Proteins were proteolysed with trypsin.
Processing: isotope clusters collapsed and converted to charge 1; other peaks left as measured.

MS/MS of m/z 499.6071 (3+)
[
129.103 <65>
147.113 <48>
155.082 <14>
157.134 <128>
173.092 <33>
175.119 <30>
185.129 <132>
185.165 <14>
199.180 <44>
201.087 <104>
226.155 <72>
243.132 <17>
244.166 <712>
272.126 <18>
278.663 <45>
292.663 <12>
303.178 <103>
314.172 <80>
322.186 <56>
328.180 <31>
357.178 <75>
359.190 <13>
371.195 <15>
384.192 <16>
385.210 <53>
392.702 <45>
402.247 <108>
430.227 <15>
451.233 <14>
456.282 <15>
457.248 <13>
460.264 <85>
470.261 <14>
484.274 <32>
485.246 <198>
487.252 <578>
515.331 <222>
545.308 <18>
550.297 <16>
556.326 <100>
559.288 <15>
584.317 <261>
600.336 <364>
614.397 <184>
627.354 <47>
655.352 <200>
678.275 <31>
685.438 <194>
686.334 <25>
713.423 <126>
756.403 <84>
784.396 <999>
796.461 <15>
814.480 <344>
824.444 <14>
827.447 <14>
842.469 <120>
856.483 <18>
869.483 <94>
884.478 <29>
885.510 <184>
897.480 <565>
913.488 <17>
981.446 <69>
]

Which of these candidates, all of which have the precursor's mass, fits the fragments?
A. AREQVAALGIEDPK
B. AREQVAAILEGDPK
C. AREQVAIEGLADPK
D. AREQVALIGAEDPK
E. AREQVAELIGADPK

Option E, AREQVAELIGADPK. Matching the b and y ions to the spectrum gives 12 for A, 12 for B, 15 for C, 12 for D and 17 for E.

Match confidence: 99%
Peak assignments:
y1-H2O: 129.103
y1: 147.113
int(AE-CO): 173.092
int(AE): 201.087
y2-H2O: 226.155
y2: 244.166
b5^2: 292.663
int(AEL): 314.172
b6^2: 328.180
int(EQV): 357.178
y3: 359.190
b7-NH3^2: 384.192
b7^2: 392.702
y4: 430.227
y9^2: 457.248
b4: 485.246
y5: 487.252
b5: 584.317
y6: 600.336
a6: 627.354
b6: 655.352
y7: 713.423
a7: 756.403
b7: 784.396
y8-H2O: 824.444
y8: 842.469
a8: 869.483
b8: 897.480